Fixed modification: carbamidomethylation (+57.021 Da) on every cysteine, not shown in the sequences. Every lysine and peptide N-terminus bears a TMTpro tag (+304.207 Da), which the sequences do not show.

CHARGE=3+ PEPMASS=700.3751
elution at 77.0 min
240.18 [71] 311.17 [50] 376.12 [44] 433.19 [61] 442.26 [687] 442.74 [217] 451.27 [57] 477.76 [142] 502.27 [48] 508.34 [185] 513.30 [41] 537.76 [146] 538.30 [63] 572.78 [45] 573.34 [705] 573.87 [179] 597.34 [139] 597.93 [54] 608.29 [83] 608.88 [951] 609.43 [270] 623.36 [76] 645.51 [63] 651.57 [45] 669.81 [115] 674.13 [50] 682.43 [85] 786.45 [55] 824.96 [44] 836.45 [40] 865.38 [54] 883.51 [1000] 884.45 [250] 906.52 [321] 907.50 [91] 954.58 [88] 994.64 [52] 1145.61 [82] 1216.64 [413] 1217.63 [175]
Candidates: {"YAFGYPAAAPYDGK": 0.99}
Precursor error: +0.7 ppm; Backbone bonds with an ion: 9 of 13; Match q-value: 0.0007; Source protein: Peptidase (KY5_7578c, A0A291QM55); Location: 227-240; Organism: Streptomyces formicae; Cleavage: one end was not made by the enzyme; Stretches of unproven order: Y1-Y5
Matched peaks:
240.18 [71] [none] 311.17 [50] [none] 376.12 [44] [none] 433.19 [61] [none] 442.26 [687] [y_5++] 442.74 [217] [none] 451.27 [57] [y_1] 477.76 [142] [y_6++] 502.27 [48] [b_6++] 508.34 [185] [y_2] 513.30 [41] [y_7++] 537.76 [146] [b_7++] 538.30 [63] [none] 572.78 [45] [none] 573.34 [705] [b_8++] 573.87 [179] [none] 597.34 [139] [y_9++] 597.93 [54] [none] 608.29 [83] [none] 608.88 [951] [b_9++] 609.43 [270] [none] 623.36 [76] [y_3] 645.51 [63] [none] 651.57 [45] [none] 669.81 [115] [y_10-H2O++] 674.13 [50] [none] 682.43 [85] [none] 786.45 [55] [y_4] 824.96 [44] [b_13++] 836.45 [40] [none] 865.38 [54] [none] 883.51 [1000] [y_5] 884.45 [250] [y_5 M+1] 906.52 [321] [b_5] 907.50 [91] [b_5 M+1] 954.58 [88] [y_6] 994.64 [52] [none] 1145.61 [82] [b_8] 1216.64 [413] [b_9] 1217.63 [175] [b_9 M+1]

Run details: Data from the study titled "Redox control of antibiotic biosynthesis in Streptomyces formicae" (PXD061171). The sample is from Streptomyces formicae. Conditions of this sample: material: whole-cell biomass; medium: SFM agar; time: 5 days growth. The protease here was trypsin. For these measurements the instrument was Orbitrap Eclipse and fragmentation was done by CID. Low-resolution MS/MS; allow 0.5 m/z on fragment masses.